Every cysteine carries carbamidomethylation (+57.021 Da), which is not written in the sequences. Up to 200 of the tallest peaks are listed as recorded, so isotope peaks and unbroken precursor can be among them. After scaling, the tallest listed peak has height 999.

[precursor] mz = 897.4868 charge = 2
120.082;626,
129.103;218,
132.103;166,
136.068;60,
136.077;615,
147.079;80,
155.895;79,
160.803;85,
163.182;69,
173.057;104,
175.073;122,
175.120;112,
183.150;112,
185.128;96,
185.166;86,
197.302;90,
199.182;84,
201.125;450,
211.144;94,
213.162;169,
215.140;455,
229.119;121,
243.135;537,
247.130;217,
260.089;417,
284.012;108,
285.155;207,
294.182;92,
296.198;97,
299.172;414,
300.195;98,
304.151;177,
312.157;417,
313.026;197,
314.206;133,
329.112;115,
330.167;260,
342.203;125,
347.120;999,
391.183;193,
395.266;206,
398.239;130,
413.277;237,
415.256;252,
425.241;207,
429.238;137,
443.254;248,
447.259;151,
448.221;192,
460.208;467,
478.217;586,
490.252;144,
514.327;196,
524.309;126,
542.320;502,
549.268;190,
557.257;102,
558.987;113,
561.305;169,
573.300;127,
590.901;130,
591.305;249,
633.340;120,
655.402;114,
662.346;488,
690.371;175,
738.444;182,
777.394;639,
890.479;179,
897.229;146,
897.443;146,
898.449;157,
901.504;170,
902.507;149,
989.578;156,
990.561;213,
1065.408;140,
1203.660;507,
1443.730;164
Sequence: LESLVLTYVNAISSGDL, very strong
Modifications: none | Molecular formula: C80H132N18O28 | Bond coverage: 12 of 16
Ions assigned: 347.120 [int SSGD] | 136.077 [Imm-Y] | 478.217 [y5] | 243.135 [b2] | 1203.660 [b11] | 542.320 [b5] | 662.346 [y7] | 460.208 [y5-H2O] | 215.140 [a2] | 201.125 [int SL] | 260.089 [int SGD] | 312.157 [b3-H2O] | 299.172 [int NAI] | 330.167 [b3] | 415.256 [a4] | 591.305 [y6] | 443.254 [b4] | 413.277 [int SLVL] | 247.130 [y2] | 285.155 [int VNA] | 425.241 [b4-H2O] | 514.327 [a5] | 391.183 [y4] | 448.221 [int YVNA] | 738.444 [b7-H2O] | 304.151 [y3] | 901.504 [b8-H2O] | 213.162 [int LV] | 132.103 [y1] | 902.507 [b8-H2O iso1] | 429.238 [int ESLV] | 314.206 [int VLT] | 398.239 [int VNAI] | 573.300 [y6-H2O] | 524.309 [b5-H2O] | 175.073 [int SS] | 229.119 [y2-H2O] | 655.402 [b6] | 173.057 [int GD] | 300.195 [int SLV] | 296.198 [int VLT-H2O] | 185.128 [int AI] | 185.166 [int LV-CO] | 147.079 [int SS-CO]

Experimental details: Sample source (organism): Homo sapiens. The technique used to fragment the peptides was HCD.